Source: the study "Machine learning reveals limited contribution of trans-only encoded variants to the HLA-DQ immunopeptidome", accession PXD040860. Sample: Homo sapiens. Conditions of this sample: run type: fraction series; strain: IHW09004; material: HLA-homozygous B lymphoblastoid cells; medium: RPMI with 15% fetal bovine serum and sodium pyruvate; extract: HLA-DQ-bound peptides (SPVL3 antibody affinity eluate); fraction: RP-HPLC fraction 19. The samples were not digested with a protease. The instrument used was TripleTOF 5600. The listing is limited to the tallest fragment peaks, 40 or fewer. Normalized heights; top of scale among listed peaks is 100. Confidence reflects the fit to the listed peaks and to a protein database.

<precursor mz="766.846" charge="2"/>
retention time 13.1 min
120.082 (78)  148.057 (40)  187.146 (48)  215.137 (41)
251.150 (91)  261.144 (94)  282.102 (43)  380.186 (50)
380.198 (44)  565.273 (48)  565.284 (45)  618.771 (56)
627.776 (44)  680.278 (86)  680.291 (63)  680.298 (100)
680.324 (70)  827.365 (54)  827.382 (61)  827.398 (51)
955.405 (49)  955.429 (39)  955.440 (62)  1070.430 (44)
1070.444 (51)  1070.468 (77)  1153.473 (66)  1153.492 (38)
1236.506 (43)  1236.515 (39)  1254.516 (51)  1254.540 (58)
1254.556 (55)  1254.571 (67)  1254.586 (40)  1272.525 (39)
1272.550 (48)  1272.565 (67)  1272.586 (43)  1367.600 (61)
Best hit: LHENADFQDTTLE (99%)
Formula: C65H97N17O26
Calculated mass: 1531.6791 Da
Share of listed intensity explained: 35%
Cleavages seen: 8 of 12
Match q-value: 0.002
Protein: Tumor necrosis factor ligand superfamily member 11 (TNFSF11, O14788)
Precursor neutral mass: 1531.677 Da
Ion assignments:
120.082 (78)(immonium F)  148.057 (40)(?)  187.146 (48)(?)  215.137 (41)(?)
251.150 (91)(b2)  261.144 (94)(y2)  282.102 (43)(?)  380.186 (50)(?)
380.198 (44)(b3)  565.273 (48)(b5)  565.284 (45)(?)  618.771 (56)(?)
627.776 (44)(b11-H2O++)  680.278 (86)(?)  680.291 (63)(?)  680.298 (100)(b6)
680.324 (70)(?)  827.365 (54)(b7)  827.382 (61)(?)  827.398 (51)(?)
955.405 (49)(?)  955.429 (39)(b8)  955.440 (62)(?)  1070.430 (44)(?)
1070.444 (51)(b9)  1070.468 (77)(?)  1153.473 (66)(?)  1153.492 (38)(y10)
1236.506 (43)(?)  1236.515 (39)(?)  1254.516 (51)(?)  1254.540 (58)(b11-H2O)
1254.556 (55)(?)  1254.571 (67)(?)  1254.586 (40)(?)  1272.525 (39)(?)
1272.550 (48)(b11)  1272.565 (67)(?)  1272.586 (43)(?)  1367.600 (61)(?)